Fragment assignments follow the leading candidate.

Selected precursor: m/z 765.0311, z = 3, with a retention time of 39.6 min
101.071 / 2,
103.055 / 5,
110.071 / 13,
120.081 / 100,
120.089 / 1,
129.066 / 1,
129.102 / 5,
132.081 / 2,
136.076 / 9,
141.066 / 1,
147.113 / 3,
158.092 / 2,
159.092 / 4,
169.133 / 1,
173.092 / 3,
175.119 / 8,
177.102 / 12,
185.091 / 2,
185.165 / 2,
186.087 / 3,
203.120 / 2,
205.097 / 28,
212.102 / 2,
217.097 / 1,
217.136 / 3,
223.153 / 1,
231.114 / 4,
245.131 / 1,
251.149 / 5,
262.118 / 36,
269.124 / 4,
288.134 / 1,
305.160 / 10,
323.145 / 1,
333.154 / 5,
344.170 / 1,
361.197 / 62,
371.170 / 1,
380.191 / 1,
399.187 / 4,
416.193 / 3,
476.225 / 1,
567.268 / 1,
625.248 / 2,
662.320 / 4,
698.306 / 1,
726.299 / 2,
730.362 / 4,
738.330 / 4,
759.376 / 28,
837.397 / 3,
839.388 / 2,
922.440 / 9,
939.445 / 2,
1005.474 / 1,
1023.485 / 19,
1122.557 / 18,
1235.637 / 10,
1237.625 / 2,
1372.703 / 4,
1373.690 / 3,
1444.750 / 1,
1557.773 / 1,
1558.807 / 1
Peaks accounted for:
175.12,y(1)
361.20,y(2)
476.23,y(3)
662.32,y(5)
759.38,y(6)
380.19,y(6)++
922.44,y(7)
1023.49,y(8)
1122.56,y(9)
1235.64,y(10)
1372.70,y(11)
1557.77,y(13)
205.10,b(2)
262.12,b(3)
333.15,b(4)
158.09,y(1)-NH3
344.17,y(2)-NH3
1005.47,y(8)-H2O
416.19,b(5)-H2O
177.10,a(2)
305.16,a(4)
101.07,GA-CO internal
129.07,GA internal
173.09,AT internal
185.09,PS internal
186.09,NA internal
223.15,HL-CO internal
251.15,HL internal
323.15,NAH internal
399.19,PSVD internal
110.07,immonium H
120.08,immonium F
136.08,immonium Y
159.09,immonium W
Shortlist:
1) FGGATGNMNAHLVTYPSVDWR (99%)
Mods: none
Elemental formula: C102H149N29O30S
Monoisotopic mass: 2292.0746 Da
Matched intensity: 86%
Bonds covered: 14 of 20
Protein match: Adenylosuccinate lyase (PCOR1329_LOCUS85455, A0ABN9YFJ4)
Precursor neutral mass: 2292.071 Da

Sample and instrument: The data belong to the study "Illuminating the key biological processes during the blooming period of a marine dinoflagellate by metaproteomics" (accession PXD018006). Species: Prorocentrum donghaiense. Recorded for this sample: material: cells (field phytoplankton); setting: coastal sea, dinoflagellate bloom area; extract: tryptic peptides, high-pH reversed-phase fraction. The sample was digested using trypsin. Peptides were fragmented with HCD and the spectra were recorded on Q Exactive HF.